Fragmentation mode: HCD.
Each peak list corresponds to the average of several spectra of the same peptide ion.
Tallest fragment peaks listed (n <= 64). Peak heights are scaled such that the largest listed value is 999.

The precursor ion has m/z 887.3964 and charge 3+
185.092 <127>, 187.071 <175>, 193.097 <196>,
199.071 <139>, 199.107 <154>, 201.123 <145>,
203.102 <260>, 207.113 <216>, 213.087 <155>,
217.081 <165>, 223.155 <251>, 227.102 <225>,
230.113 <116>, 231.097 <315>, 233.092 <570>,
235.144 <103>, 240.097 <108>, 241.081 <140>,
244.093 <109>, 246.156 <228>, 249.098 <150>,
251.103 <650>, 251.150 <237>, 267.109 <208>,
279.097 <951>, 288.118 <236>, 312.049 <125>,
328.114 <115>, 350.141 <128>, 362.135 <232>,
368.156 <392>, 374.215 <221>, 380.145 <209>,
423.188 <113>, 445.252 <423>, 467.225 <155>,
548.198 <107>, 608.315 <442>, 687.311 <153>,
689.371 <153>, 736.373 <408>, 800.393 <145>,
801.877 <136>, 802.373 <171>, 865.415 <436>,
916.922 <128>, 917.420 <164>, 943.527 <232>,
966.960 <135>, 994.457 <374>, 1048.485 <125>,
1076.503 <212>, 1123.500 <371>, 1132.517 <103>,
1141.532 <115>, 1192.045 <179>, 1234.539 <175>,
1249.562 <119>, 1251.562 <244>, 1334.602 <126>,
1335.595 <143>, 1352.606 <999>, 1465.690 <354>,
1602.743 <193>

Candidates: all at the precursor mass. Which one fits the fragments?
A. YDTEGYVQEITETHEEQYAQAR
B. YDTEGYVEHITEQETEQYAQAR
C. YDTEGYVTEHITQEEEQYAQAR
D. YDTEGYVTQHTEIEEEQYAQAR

C = YDTEGYVTEHITQEEEQYAQAR. Looking at matched b and y ions, we get 11 for A, 11 for B, 17 for C and 13 for D.

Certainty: 99%
Ions assigned: 246.156 [y(2)] | 374.215 [y(3)] | 445.252 [y(4)] | 608.315 [y(5)] | 736.373 [y(6)] | 865.415 [y(7)] | 994.457 [y(8)] | 1123.500 [y(9)] | 1251.562 [y(10)] | 1352.606 [y(11)] | 1465.690 [y(12)] | 1602.743 [y(13)] | 801.877 [y(13)++] | 916.922 [y(15)++] | 1076.503 [y(18)++] | 279.097 [b(2)] | 380.145 [b(3)] | 1234.539 [y(10)-NH3] | 1334.602 [y(11)-H2O] | 1132.517 [y(19)-NH3++] | 362.135 [b(3)-H2O] | 548.198 [b(5)-H2O] | 251.103 [a(2)] | 187.071 [internal-EG] | 199.071 [internal-DT-H2O] | 201.123 [internal-VT] | 203.102 [internal-TE-CO] | 213.087 [internal-TE-H2O] | 217.081 [internal-DT] | 223.155 [internal-HI-CO] | 230.113 [internal-TQ] | 231.097 [internal-TE] | 249.098 [internal-EH-H2O] | 251.150 [internal-HI] | 267.109 [internal-EH] | 288.118 [internal-TEG] | 350.141 [internal-TEH-H2O] | 368.156 [internal-TEH] | 467.225 [internal-VTEH] | 802.373 [y(13)++ iso1] | 917.420 [y(15)++ iso1] | 1335.595 [y(11)-H2O iso1]